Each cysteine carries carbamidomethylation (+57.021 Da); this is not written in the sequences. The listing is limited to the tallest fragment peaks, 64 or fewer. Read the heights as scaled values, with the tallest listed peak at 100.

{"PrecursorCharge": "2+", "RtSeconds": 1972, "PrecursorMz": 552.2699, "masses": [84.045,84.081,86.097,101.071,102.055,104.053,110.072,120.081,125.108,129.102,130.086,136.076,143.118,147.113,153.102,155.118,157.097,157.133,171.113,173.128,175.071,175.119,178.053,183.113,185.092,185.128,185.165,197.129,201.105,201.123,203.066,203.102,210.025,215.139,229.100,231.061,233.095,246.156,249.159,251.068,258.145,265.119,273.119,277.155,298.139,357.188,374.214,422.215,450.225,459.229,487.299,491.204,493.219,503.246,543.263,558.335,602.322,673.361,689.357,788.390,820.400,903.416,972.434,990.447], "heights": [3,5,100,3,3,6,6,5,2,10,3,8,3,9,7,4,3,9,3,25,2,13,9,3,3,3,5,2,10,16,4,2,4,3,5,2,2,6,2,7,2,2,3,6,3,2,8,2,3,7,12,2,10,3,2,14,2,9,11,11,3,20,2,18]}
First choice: LSDDDALQAR
Probability: 0.99
Chemical formula: C44H74N14O19
Monoisotopic mass: 1102.5255 Da
Precursor mass error: -0.2 ppm
Cleavages seen: 9 of 9
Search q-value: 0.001
Residues the ladder does not order: none
Ion assignments:
Q-NH3 immonium 84.05
L/I immonium 86.10
Q immonium 101.07
int AL-CO 157.13
a2 173.13
int SD-CO 175.07
y1 175.12
b2-H2O 183.11
int AL 185.13
b2 201.12
int SD 203.07
int DD 231.06
y2 246.16
b3-H2O 298.14
y3-NH3 357.19
y3 374.21
y4 487.30
precursor-H2O^2+ 543.26
y5 558.34
y6 673.36
y7 788.39
y8 903.42
y9-H2O 972.43
y9 990.45

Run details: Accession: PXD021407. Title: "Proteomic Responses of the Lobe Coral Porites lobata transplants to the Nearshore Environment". Derived from Porites lobata. Reciprocal transplant experiment with lobe coral colonies from a polluted nearshore site and a less polluted offshore site, testing whether the populations are locally adapted. Fragments of three colonies per population were back- or cross-transplanted for 30 days (4 origin-by-site treatments) and the coral host proteome was compared. Experimental condition: material: coral fragment; extract: host S9 post-mitochondrial protein fraction, tryptic digest. enzyme=trypsin. Spectra from Q Exactive, fragmentation method HCD.